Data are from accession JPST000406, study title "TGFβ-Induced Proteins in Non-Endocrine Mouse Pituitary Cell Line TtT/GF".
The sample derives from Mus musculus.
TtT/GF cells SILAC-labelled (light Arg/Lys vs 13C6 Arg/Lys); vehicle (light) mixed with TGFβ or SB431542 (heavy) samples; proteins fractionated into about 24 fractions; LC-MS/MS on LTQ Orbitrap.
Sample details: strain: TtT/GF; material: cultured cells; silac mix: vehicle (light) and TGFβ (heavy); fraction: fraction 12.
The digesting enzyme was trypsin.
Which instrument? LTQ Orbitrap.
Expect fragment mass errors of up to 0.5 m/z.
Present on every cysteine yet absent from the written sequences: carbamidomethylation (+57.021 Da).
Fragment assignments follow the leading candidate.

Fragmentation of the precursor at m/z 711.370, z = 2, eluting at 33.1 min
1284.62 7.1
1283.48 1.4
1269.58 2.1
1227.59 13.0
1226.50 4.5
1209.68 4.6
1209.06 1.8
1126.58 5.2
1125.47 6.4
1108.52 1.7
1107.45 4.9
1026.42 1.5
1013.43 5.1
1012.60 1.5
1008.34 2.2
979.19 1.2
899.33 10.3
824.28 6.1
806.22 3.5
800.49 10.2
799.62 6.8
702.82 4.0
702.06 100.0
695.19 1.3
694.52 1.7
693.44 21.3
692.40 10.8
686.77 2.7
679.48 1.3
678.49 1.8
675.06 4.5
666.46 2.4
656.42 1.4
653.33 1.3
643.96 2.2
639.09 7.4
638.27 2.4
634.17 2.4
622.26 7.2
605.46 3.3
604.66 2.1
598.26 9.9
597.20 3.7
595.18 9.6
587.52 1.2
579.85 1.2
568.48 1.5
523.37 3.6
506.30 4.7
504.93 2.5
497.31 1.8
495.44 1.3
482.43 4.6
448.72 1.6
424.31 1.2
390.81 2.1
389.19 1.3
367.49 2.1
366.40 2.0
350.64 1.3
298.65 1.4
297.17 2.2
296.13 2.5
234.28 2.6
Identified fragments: 296.13: b3; 297.17: y3; 506.30: b5-NH3; 598.26: y6; 622.26: b6; 692.40: b7-NH3; 702.06: prec-H2O 2+; 800.49: y8; 824.28: b8; 899.33: y9; 1008.34: b10-H2O; 1013.43: y10; 1026.42: b10; 1107.45: b11-H2O; 1125.47: b11; 1209.68: y12-H2O; 1227.59: y12; 1269.58: b13; 1284.62: y13
Match: HGTLNVSDTTVGSK[Label:13C(6)]
Est. probability: 0.99
Molecular formula: C52[13C]6H98N18O23 | Theoretical neutral mass: 1420.7254 Da | Cleavages seen: 10 of 13 | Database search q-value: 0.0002 | Protein: Nucleolar protein 10 (Nol10, Q5RJG1) | Location: 627-640 | Neutral mass: 1420.725 Da | Order taken from the database: S7-D8, G12-S13